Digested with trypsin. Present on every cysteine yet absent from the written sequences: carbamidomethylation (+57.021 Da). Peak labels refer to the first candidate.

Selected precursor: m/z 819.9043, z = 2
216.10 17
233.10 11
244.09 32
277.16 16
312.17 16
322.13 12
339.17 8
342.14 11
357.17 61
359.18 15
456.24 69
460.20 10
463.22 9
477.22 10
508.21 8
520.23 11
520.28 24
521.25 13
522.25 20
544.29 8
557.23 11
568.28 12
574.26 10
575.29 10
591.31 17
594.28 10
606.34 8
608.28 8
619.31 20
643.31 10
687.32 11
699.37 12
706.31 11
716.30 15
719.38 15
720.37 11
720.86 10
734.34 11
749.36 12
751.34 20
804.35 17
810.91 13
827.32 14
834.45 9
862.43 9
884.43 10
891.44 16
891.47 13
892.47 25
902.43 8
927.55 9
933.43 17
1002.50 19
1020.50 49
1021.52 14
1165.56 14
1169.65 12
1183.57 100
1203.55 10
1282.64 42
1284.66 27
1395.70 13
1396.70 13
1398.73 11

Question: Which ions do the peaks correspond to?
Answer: 520.28 = y4, 591.31 = y5 +A, 719.38 = y6 +Q, 891.47 = y8 +AT, 1020.50 = y9 +E, 1183.57 = y10 +Y, 1282.64 = y11 +V, 1395.70 = y12 +I, 244.09 = b2 +NE, 357.17 = b3 +I, 456.24 = b4 +V, 619.31 = b5 +Y, 1002.50 = y9-H2O, 1165.56 = y10-H2O, 339.17 = b3-H2O, 902.43 = b8-H2O, 216.10 = a2, 810.91 = parent-H2O²⁺, 1396.70 = y12 iso1

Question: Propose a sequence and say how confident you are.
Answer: NEIVYEATQALMEK (confidence 0.99)